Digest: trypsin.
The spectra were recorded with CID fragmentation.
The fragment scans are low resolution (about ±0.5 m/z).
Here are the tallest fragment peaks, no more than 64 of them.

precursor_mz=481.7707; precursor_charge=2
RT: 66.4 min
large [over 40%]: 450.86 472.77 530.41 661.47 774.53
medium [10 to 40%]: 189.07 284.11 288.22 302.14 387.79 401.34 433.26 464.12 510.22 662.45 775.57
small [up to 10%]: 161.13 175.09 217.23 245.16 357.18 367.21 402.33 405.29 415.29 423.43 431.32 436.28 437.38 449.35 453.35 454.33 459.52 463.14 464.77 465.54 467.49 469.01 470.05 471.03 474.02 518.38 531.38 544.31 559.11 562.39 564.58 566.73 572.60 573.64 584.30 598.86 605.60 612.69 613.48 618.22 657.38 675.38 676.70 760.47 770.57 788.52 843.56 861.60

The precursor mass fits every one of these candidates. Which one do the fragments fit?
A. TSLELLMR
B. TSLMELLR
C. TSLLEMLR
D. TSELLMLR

B
Match counts for b and y ions: 11 for A, 15 for B, 13 for C and 10 for D.

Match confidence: high
Fragment matches: 175.09 is y1; 288.22 is y2; 401.34 is y3; 530.41 is y4; 661.47 is y5; 774.53 is y6; 387.79 is y6²⁺; 861.60 is y7; 431.32 is y7²⁺; 189.07 is b2; 302.14 is b3; 433.26 is b4; 562.39 is b5; 675.38 is b6; 788.52 is b7; 843.56 is y7-H2O; 284.11 is b3-H2O; 415.29 is b4-H2O; 544.31 is b5-H2O; 657.38 is b6-H2O; 770.57 is b7-H2O; 161.13 is a2; 405.29 is a4; 472.77 is parent-H2O²⁺; 402.33 is y3+i; 531.38 is y4+i; 662.45 is y5+i; 775.57 is y6+i